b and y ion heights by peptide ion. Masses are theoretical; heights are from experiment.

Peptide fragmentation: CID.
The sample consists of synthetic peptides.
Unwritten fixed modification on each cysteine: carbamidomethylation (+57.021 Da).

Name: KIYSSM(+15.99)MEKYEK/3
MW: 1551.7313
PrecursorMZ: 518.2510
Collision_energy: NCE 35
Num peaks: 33
147.11 4 y1
203.13 1 b3++
220.11 1 y3++
242.19 15 b2
276.16 18 y2
284.16 25 y4++
290.16 1 b5++
348.68 3 y5++
405.25 13 b3
414.20 14 y6++
429.20 2 b7++
439.22 42 y3
487.72 22 y7++
493.72 5 b8++
531.24 34 y8++
557.77 5 b9++
567.31 41 y4
574.75 110 y9++
579.31 13 b5
639.30 23 b10++
656.28 517 y10++
696.36 70 y5
703.82 150 b11++
712.83 999 y11++
726.35 21 b6
827.40 40 y6
857.39 7 b7
974.43 5 y7
986.43 21 b8
1061.46 8 y8
1114.53 4 b9
1148.50 14 y9
1311.56 1 y10

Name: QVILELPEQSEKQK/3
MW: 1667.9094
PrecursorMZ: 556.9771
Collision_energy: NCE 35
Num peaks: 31
202.14 10 y3++
228.13 36 b2
266.66 2 y4++
275.17 17 y2
310.17 12 y5++
341.22 13 b3
374.20 55 y6++
403.27 58 y3
438.72 29 y7++
454.30 8 b4
487.25 566 y8++
532.31 22 y4
543.79 779 y9++
583.34 5 b5
608.31 563 y10++
619.34 79 y5
664.86 524 y11++
696.43 5 b6
697.88 12 b12++
721.40 999 y12++
747.40 58 y6
761.91 82 b13++
770.93 19 y13++
876.44 29 y7
922.52 2 b8
973.49 78 y8
1050.58 1 b9
1086.58 5 y9
1137.61 1 b10
1215.62 2 y10
1266.66 1 b11

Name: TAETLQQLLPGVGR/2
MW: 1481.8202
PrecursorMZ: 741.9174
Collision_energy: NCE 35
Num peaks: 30
232.14 40 y2
302.13 8 b3
331.21 5 y3
356.23 2 y7++
388.23 15 y4
403.18 6 b4
420.26 1 y8++
484.29 12 y9++
485.28 999 y5
516.27 21 b5
540.83 4 y10++
591.35 7 y11++
598.37 202 y6
644.33 28 b6
655.88 27 y12++
691.39 3 y13++
711.45 77 y7
772.38 27 b7
839.51 93 y8
885.47 128 b8
967.57 68 y9
998.55 487 b9
1080.65 17 y10
1095.60 11 b10
1152.63 4 b11
1181.70 38 y11
1251.69 117 b12
1308.72 8 b13
1310.74 2 y12
1381.78 1 y13

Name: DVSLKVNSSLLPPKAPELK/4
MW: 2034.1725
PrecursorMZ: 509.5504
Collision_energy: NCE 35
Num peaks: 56
147.11 24 y1
195.12 12 y3++
215.10 558 b2
229.15 269 y6+++
260.20 216 y2
261.50 68 y7+++
272.16 26 b5++
279.17 25 y5++
302.13 53 b3
331.54 18 y9+++
369.24 85 y10+++
389.24 58 y3
391.74 51 y7++
398.25 79 y11+++
415.22 67 b4
422.23 105 b8++
427.26 73 y12+++
440.27 198 y8++
465.27 214 y13+++
465.75 234 b9++
486.29 65 y4
493.62 195 b14+++
496.81 972 y9++
517.30 99 b15+++
522.29 36 b10++
540.99 274 y15+++
543.31 287 b5
549.65 96 b16+++
557.33 132 y5
578.69 999 y16+++
578.83 999 b11++
592.67 248 b17+++
596.87 320 y11++
627.36 404 b12++
630.36 347 b18+++
640.38 211 y12++
640.72 211 y18+++
642.38 818 b6
685.42 94 y6
697.41 59 y13++
746.94 38 y14++
756.43 186 b7
775.45 115 b15++
782.48 90 y7
843.46 29 b8
867.53 35 y16++
879.53 27 y8
888.50 45 b17++
911.05 5 y17++
930.49 8 b9
992.61 1 y9
1043.57 11 b10
1105.70 1 y10
1156.66 6 b11
1253.71 1 b12
1350.76 1 b13

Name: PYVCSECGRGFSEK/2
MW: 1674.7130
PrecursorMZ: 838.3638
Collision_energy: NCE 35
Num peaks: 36
261.12 212 b2
276.16 16 y2
360.19 182 b3
363.19 128 y3
390.70 6 y7++
470.72 8 y8++
510.26 31 y4
520.22 104 b4
535.24 9 y9++
555.23 32 b9++
567.28 148 y5
578.76 19 y10++
583.74 31 b10++
607.25 35 b5
657.27 54 b11++
658.77 282 y11++
700.79 65 b12++
708.31 999 y12++
723.38 72 y6
736.30 99 b6
765.31 337 b13++
780.40 226 y7
789.84 404 y13++
896.33 37 b7
940.43 402 y8
953.35 9 b8
1069.47 178 y9
1109.45 179 b9
1156.51 416 y10
1166.47 47 b10
1313.54 220 b11
1316.54 454 y11
1400.57 84 b12
1415.60 188 y12
1529.61 116 b13
1578.67 14 y13

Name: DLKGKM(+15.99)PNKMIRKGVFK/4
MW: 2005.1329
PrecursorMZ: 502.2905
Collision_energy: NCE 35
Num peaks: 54
147.11 19 y1
179.11 1 b3++
197.13 15 y3++
229.12 39 b2
230.46 9 b6+++
245.49 16 y6+++
283.19 4 y7+++
289.69 4 y5++
294.18 23 y2
300.83 3 b8+++
345.19 18 b6++
357.21 21 b3
369.57 13 y9+++
387.20 19 b10+++
393.25 15 y3
407.58 14 y10+++
414.23 28 b4
424.28 27 y7++
439.93 85 y11+++
450.27 52 y4
476.93 53 b12+++
488.94 247 y12+++
514.78 20 b9++
519.63 20 b13+++
531.64 31 y13+++
542.33 76 b5
550.65 999 y14+++
553.85 88 y9++
571.66 159 b15+++
578.37 50 y5
580.30 30 b10++
593.35 328 y15+++
610.87 37 y10++
620.68 521 b16+++
636.84 30 b11++
659.39 313 y11++
689.37 49 b6
714.89 8 b12++
732.91 72 y12++
778.94 5 b13++
786.42 8 b7
796.96 7 y13++
807.45 13 b14++
825.47 66 y14++
847.55 6 y7
856.99 11 b15++
889.52 2 y15++
900.46 3 b8
930.52 1 b16++
978.59 3 y8
1028.56 1 b9
1106.69 3 y9
1272.68 1 b11
1428.78 1 b12

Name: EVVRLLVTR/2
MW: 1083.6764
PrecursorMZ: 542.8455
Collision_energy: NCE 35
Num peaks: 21
175.12 296 y1
229.12 85 b2
276.17 130 y2
299.19 7 b5++
301.21 7 y5++
328.19 25 b3
355.73 35 b6++
375.24 221 y3
379.26 37 y6++
405.27 19 b7++
428.79 87 y7++
478.32 999 y8++
484.29 126 b4
488.32 327 y4
597.37 41 b5
601.40 370 y5
710.46 165 b6
757.50 23 y6
809.52 284 b7
856.57 22 y7
910.57 296 b8

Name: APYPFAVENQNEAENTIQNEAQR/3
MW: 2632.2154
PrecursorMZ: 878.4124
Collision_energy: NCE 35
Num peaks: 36
252.13 22 y4++
303.18 113 y2
332.16 81 b3
373.18 170 y6++
374.21 204 y3
429.21 42 b4
480.25 51 y8++
503.26 203 y4
537.27 97 y9++
576.28 122 b5
617.30 797 y5
637.31 33 y11++
647.32 169 b6
745.36 999 y6
746.39 810 b7
758.85 176 y13++
858.44 890 y7
879.90 10 y15++
944.42 505 y16++
959.49 250 y8
989.47 178 b9
1029.48 177 y18++
1073.53 370 y9
1117.53 133 b10
1151.54 47 y20++
1202.58 214 y10
1231.57 254 b11
1273.61 98 y11
1281.60 36 y22++
1360.62 221 b12
1402.66 16 y12
1431.65 155 b13
1560.70 84 b14
1674.74 40 b15
1775.79 17 b16
1888.87 27 b17

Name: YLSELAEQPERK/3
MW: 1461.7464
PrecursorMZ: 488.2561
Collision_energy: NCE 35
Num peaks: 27
147.11 5 y1
152.11 5 y2++
216.63 1 y3++
265.16 28 y4++
277.15 523 b2
303.21 46 y2
364.19 34 b3
393.71 41 y6++
429.23 3 y7++
432.26 7 y3
485.77 3 y8++
493.23 7 b4
529.31 118 y4
550.29 89 y9++
593.81 999 y10++
606.31 15 b5
650.35 271 y11++
657.37 31 y5
677.35 11 b6
786.41 15 y6
806.39 13 b7
857.45 6 y7
934.45 5 b8
970.53 2 y8
1031.50 1 b9
1099.57 1 y9
1160.55 2 b10

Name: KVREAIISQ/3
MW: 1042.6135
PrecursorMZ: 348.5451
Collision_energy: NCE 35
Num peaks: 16
147.08 104 y1
228.17 1 b2
234.11 67 y2
257.16 5 b4++
292.68 6 b5++
349.22 1 b6++
405.76 908 b7++
449.28 999 b8++
458.27 54 y8++
460.28 1 y4
513.31 1 b4
531.31 1 y5
584.35 4 b5
660.36 1 y6
697.44 5 b6
810.52 1 b7

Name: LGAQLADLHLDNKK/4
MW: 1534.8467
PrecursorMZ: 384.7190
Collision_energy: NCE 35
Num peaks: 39
130.42 15 y3+++
138.11 1 y2++
147.11 20 y1
171.11 97 b2
195.13 200 y3++
206.46 1 y5+++
242.15 171 b3
252.15 8 y6+++
252.64 8 y4++
275.21 13 y2
289.84 158 y7+++
309.18 20 y5++
328.18 101 y8+++
351.86 415 y9+++
370.21 624 b4
377.71 35 y6++
389.25 27 y3
389.56 27 y10+++
432.24 47 y11+++
434.26 321 y7++
455.92 150 y12+++
460.25 12 b9++
463.92 76 b13+++
474.93 225 y13+++
483.29 999 b5
504.28 14 y4
516.80 2 b10++
554.33 18 b6
574.31 141 b11++
583.83 296 y10++
617.36 12 y5
631.33 5 b12++
647.86 19 y11++
669.36 29 b7
683.38 1 y12++
695.38 1 b13++
754.42 4 y6
782.44 1 b8
867.50 1 y7

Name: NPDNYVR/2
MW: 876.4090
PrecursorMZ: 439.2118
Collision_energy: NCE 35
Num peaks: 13
175.12 116 y1
212.10 65 b2
274.19 106 y2
276.15 8 y4++
327.13 20 b3
333.66 18 y5++
382.19 999 y6++
441.17 1 b4
551.29 191 y4
604.24 14 b5
666.32 209 y5
703.30 22 b6
763.37 15 y6

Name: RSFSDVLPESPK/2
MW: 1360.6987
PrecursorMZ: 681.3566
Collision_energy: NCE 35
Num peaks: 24
244.14 218 b2
244.17 218 y2
331.20 230 y3
346.67 3 b6++
391.21 2 b3
460.24 18 y4
478.24 14 b4
516.26 2 b9++
557.29 708 y5
593.27 508 b5
603.31 1 y11++
608.30 5 b11++
670.38 103 y6
692.34 118 b6
769.45 301 y7
805.42 999 b7
884.47 14 y8
902.47 12 b8
971.50 6 y9
1031.52 434 b9
1118.55 499 b10
1118.57 499 y10
1205.60 46 y11
1215.60 7 b11

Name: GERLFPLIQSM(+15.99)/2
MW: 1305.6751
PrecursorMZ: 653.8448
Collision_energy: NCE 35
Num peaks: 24
253.09 168 y2
302.17 1 b5++
343.17 34 b3
350.69 1 b6++
381.14 294 y3
407.23 6 b7++
456.26 71 b4
463.78 11 b8++
494.23 128 y4
527.81 32 b9++
560.81 5 y9++
571.32 112 b10++
603.32 999 b5
607.31 26 y5
625.33 25 y10++
700.38 24 b6
704.36 871 y6
813.46 175 b7
851.43 77 y7
926.55 712 b8
964.52 25 y8
1054.60 304 b9
1120.62 5 y9
1141.64 92 b10